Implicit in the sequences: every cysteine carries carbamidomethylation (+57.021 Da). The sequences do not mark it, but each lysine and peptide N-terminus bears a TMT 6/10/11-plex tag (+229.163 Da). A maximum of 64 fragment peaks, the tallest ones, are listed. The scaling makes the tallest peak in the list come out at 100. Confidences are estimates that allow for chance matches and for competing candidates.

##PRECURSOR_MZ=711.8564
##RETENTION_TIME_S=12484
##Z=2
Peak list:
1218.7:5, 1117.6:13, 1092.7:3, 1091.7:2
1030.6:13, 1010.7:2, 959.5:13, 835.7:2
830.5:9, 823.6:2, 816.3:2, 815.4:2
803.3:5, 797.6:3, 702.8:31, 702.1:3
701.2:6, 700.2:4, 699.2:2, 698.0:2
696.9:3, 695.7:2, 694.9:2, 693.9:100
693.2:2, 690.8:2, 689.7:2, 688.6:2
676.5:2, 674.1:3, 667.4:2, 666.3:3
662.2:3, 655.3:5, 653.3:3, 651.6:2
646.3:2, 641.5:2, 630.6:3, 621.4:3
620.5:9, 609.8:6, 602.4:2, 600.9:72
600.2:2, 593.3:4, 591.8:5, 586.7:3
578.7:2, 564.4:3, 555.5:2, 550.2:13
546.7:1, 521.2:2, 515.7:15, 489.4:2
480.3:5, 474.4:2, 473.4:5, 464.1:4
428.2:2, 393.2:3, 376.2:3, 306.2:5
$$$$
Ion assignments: 306.2 = y2, 393.2 = y3, 464.1 = y4, 593.3 = y5, 602.4 = b3-18, 620.5 = b3, 621.4 = b3 13C, 702.8 = prec-18^2+, 803.3 = y7, 830.5 = b5, 959.5 = b6, 1030.6 = b7, 1117.6 = b8, 1218.7 = b9
ID: FDQPLEASTW
Probability: 0.99
Alternative assignments: none close
Modified residues: only the fixed ones
Elemental formula: C63[13C]4H96N13[15N]O20
Error: -3.3 ppm
Backbone bonds with an ion: 6 of 9
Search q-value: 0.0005
Organism: Rattus norvegicus
Measured neutral mass: 1421.698 Da
Peptide ends: one end was not made by the enzyme

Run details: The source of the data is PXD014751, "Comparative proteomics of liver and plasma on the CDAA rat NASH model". Source organism: Rattus norvegicus. Recorded for this sample: strain: Han Wistar (RjHan:WI); time: 12 weeks on diet; diet: CDAA and CSAA animals mixed in one TMT plex. Digestion of the proteins employed trypsin. The mass spectrometer used was Orbitrap Fusion Lumos, with CID as the fragmentation method. Fragments were measured at unit resolution, so match them within 0.5 m/z.